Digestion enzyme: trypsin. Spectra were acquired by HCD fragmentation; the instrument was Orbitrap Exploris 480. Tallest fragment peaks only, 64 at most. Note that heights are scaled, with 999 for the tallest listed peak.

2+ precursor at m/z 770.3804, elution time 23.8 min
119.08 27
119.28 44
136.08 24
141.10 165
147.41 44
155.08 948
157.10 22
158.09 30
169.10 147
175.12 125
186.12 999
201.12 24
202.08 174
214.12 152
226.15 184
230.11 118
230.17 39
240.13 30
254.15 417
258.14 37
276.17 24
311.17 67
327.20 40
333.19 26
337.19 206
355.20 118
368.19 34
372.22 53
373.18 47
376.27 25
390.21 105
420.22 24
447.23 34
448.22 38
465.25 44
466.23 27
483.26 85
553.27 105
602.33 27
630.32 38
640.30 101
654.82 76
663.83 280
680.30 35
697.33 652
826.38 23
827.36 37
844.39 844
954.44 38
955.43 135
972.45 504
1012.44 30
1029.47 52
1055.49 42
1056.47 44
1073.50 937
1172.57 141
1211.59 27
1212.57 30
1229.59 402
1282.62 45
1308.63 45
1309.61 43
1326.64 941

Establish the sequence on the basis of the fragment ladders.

For precursor m/z 770.3804 and charge 2+: neutral mass 1538.746 Da.

The y series goes from the C-terminus, and its starting value is water plus a proton (19.018):
y1 175.12: +156.10 = R
y2 276.17: +101.05 = T
y3 333.19: +57.02 = G
y4 390.21: +57.02 = G
y5 553.27: +163.06 = Y
y6 640.30: +87.03 = S
y7 697.33: +57.03 = G
y8 844.39: +147.06 = F
y9 972.45: +128.06 = Q
y10 1073.50: +101.05 = T
y11 1172.57: +99.07 = V
y12 1229.59: +57.02 = G
y13 1326.64: +97.05 = P
Final y -> MH+: 213.11 = tentatively G + R, or N + V, order unknown

b series, N-terminal residue first, counted from a proton (1.007):
b2 214.12: +213.11 = tentatively G + R, or N + V, order unknown
b3 311.17: +97.05 = P
b4 368.19: +57.02 = G

Combined: {213.11}PGVTQFGSYGGTR. These steps give only the mass of each gap.

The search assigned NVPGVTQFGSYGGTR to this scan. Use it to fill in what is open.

NV accounts for the 213.11 gap (calc. 213.111).
The whole peptide comes to 1538.748 Da, against 1538.746 measured.

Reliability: 99%
Explained peaks:
175.12,y1
276.17,y2
333.19,y3
390.21,y4
553.27,y5
640.30,y6
697.33,y7
844.39,y8
972.45,y9
1073.50,y10
1172.57,y11
1229.59,y12
1326.64,y13
663.83,y13^2+
214.12,b2
311.17,b3
368.19,b4
158.09,y1-17
373.18,y4-17
680.30,y7-17
826.38,y8-18
827.36,y8-17
954.44,y9-18
955.43,y9-17
1055.49,y10-18
1056.47,y10-17
1211.59,y12-18
1212.57,y12-17
1308.63,y13-18
1309.61,y13-17
654.82,y13-18^2+
186.12,a2
155.08,int(PG)
157.10,int(GV)
201.12,int(VT)
230.11,int(TQ)
240.13,int(GVT-18)
254.15,int(VPG)
258.14,int(GVT)
355.20,int(PGVT)
483.26,int(PGVTQ)
630.32,int(PGVTQF)
136.08,Y immonium